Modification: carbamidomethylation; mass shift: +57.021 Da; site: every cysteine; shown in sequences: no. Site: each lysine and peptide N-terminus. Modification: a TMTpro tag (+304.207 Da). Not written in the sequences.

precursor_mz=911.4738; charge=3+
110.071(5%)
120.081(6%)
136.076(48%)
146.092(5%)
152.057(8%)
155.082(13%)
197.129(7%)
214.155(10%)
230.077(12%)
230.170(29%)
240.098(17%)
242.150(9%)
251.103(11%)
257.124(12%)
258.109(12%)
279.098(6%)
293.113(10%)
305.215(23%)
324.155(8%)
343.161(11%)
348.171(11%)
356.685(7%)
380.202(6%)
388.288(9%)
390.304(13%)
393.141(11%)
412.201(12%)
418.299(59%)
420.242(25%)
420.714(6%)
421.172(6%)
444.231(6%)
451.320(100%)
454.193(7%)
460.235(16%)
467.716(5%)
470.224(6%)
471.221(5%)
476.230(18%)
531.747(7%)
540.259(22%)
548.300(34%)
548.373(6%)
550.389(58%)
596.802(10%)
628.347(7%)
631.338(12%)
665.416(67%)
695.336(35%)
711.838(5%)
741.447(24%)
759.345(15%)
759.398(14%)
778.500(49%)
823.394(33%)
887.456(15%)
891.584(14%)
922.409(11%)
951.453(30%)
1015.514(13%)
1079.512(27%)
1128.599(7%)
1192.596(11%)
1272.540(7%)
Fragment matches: 451.320 [y1]; 550.389 [y2]; 665.416 [y3]; 778.500 [y4]; 891.584 [y5]; 420.242 [b1]; 548.300 [b2]; 695.336 [b3]; 823.394 [b4]; 951.453 [b5]; 1079.512 [b6]; 1192.596 [b7]; 631.338 [b3-64]; 759.398 [b4-64]; 887.456 [b5-64]; 1015.514 [b6-64]; 1128.599 [b7-64]; 214.155 [internal-QL-28]; 230.077 [internal-ND]; 240.098 [internal-EQ-18]; 242.150 [internal-QL]; 251.103 [internal-DY-28]; 257.124 [internal-QQ]; 258.109 [internal-EQ]; 279.098 [internal-DY]; 293.113 [internal-YE]; 343.161 [internal-LND]; 393.141 [internal-NDY]; 421.172 [internal-YEQ]; 471.221 [internal-QLND]; 136.076 [Y immonium]; 305.215 [tag ion]
Interpretation: DQM(+15.99)QQQLNDYEQLLDVK
Chance of being right: 99%
Formula: C105[13C]14H192N26[15N]4O40S; Theoretical neutral mass: 2731.3984 Da; Precursor mass error: +0.4 ppm; Intensity explained: 67%; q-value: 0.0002; Protein: Lamin-B1 (LMNB1, P20700); Position in protein: 351-367; Precursor neutral mass: 2731.400 Da; Stretches of unproven order: N8-Q12

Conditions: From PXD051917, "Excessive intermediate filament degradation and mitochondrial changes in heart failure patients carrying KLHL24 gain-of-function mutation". Species: Homo sapiens. Protease for the digest: trypsin. The instrument in this experiment was Orbitrap Exploris 480; ions were fragmented by HCD.